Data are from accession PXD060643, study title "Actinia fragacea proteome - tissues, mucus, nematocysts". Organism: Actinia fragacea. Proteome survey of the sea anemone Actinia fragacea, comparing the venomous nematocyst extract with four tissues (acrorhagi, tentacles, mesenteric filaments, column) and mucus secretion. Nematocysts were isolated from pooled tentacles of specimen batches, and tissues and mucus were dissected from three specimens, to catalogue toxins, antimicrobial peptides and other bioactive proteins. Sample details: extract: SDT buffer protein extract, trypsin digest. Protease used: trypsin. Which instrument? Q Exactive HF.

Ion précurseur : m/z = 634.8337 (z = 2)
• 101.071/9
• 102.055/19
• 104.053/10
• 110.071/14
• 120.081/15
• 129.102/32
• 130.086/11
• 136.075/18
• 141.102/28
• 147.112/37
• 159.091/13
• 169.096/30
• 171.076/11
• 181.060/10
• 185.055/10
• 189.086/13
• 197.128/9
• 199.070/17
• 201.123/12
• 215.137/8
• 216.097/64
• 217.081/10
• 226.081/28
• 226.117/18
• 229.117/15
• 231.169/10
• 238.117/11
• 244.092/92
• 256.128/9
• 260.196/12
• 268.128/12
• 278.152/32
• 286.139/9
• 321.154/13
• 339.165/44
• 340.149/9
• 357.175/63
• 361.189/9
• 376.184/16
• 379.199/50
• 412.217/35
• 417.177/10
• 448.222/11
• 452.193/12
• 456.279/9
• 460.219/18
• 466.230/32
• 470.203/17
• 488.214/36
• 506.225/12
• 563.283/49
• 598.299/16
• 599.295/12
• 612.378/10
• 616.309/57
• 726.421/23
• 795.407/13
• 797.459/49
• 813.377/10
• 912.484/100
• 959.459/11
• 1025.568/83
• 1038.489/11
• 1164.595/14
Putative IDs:
  NELDANRPQIV (very high)
Modifications: none | Formula: C53H89N17O19 | Calculated monoisotopic mass: 1267.6521 Da | Explained intensity: 45% | Bond coverage: 7 of 10 | Source protein: Piwi-like protein 1 (LOC116294737, A0A6P8HSQ4) | Residues: 577-587 | Measured neutral mass: 1267.653 Da
Ion assignments: 101.071: imm(Q), 102.055: imm(E), 201.123: int(LD-CO), 216.097: a(2)+, 226.081: b(2)-H2O+, 226.117: int(PQ), 229.117: int(LD), 231.169: y(2)+, 244.092: b(2)+, 339.165: b(3)-H2O+, 340.149: b(3)-NH3+, 357.175: b(3)+, 456.279: y(4)+, 612.378: y(5)+, 726.421: y(6)+, 797.459: y(7)+, 813.377: b(7)+, 912.484: y(8)+, 1025.568: y(9)+, 1038.489: b(9)+